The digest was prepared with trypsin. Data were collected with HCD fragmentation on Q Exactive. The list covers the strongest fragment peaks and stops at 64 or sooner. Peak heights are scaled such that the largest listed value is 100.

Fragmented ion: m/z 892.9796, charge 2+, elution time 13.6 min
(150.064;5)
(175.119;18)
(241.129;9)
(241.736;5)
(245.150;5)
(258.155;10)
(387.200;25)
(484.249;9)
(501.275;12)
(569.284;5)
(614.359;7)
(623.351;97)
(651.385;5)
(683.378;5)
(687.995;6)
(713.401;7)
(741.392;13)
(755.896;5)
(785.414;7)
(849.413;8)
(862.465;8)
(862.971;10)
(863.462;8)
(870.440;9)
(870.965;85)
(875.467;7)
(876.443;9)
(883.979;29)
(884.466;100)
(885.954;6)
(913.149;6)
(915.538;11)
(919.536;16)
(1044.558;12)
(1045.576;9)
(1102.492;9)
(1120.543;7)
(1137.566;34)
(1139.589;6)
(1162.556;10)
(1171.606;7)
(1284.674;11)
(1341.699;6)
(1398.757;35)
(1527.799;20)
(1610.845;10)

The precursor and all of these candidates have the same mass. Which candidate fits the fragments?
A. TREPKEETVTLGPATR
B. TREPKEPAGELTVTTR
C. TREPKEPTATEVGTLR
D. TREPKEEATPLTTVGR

Candidate A: TREPKEETVTLGPATR.

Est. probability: 99%
Assignments:
* 175.119 = y1
* 501.275 = y5
* 614.359 = y6
* 915.538 = y9
* 1044.558 = y10
* 1398.757 = y13
* 1527.799 = y14
* 258.155 = b2
* 387.200 = b3
* 484.249 = b4
* 741.392 = b6
* 870.440 = b7
* 1171.606 = b10
* 1284.674 = b11
* 1341.699 = b12
* 1610.845 = b15
* 755.896 = y14-17(2+)
* 241.129 = b2-17
* 883.979 = p-18(2+)
* 884.466 = p-17(2+)